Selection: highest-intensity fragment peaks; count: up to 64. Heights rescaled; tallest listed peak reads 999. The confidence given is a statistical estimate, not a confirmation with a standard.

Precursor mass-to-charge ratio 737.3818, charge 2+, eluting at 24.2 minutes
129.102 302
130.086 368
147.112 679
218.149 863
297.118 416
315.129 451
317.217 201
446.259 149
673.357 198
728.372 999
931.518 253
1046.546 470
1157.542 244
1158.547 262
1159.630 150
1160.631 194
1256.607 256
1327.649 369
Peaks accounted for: y1 (147.112), y2 (218.149), y3 (317.217), y4 (446.259), y8 (931.518), y9 (1046.546), y10 (1159.630), b3 (315.129), b10 (1157.542), b11 (1256.607), b12 (1327.649), y1-H2O (129.102), y1-NH3 (130.086), b3-H2O (297.118), parent-H2O++ (728.372), b10 M+1 (1158.547), y10 M+1 (1160.631)
ID: EGQIDTLRDEVAK (99%)
Mods: none
Formula: C61H104N18O24
Theoretical neutral mass: 1472.7471 Da
Precursor mass error: +1.3 ppm
Explained intensity: 97%
Bonds covered: 7 of 12
Organism: Escherichia coli
Measured neutral mass: 1472.749 Da
Termini: one end was not made by the enzyme

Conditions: Derived from Escherichia coli. Enzymatic digestion was performed using trypsin. Acquired on Orbitrap Astral.